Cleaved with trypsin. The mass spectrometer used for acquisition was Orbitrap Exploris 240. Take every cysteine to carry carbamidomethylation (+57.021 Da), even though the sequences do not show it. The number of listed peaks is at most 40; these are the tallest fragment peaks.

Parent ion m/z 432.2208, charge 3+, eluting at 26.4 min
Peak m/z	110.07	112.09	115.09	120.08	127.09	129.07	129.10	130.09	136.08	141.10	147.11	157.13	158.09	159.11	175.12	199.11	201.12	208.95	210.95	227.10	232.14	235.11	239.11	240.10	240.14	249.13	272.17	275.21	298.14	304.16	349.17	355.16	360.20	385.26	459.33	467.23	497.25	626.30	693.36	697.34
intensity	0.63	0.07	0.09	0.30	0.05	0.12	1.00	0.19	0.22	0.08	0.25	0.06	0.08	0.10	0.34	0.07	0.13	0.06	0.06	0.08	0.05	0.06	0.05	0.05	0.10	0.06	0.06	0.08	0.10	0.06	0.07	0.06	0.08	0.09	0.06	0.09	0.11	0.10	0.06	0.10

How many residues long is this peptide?
Number of residues: 11.

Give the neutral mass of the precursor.
1293.641 Da, found by subtracting 1.00728 from the m/z and multiplying the difference by 3.

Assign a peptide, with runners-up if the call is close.
QQLDLAEHQGR
Confidence in the match: 99%

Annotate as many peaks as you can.
immonium H 110.07, immonium R-NH3 112.09, y1-NH3 158.09, y1 175.12, y2 232.14, b2-H2O 239.11, b2-NH3 240.10, y4++ 249.13, y6++ 349.17, y3 360.20, b4-H2O 467.23, y4 497.25, y5 626.30, y6 697.34

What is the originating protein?
Golgin A3 (GOLGA3, A0A5F9CC13), residues 1152 to 1162.

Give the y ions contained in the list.
y1, y2, y3, y4, y5 and y6.

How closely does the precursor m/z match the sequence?
Error -1.5 ppm vs. calculated m/z 432.2215.

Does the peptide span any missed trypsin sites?
Zero.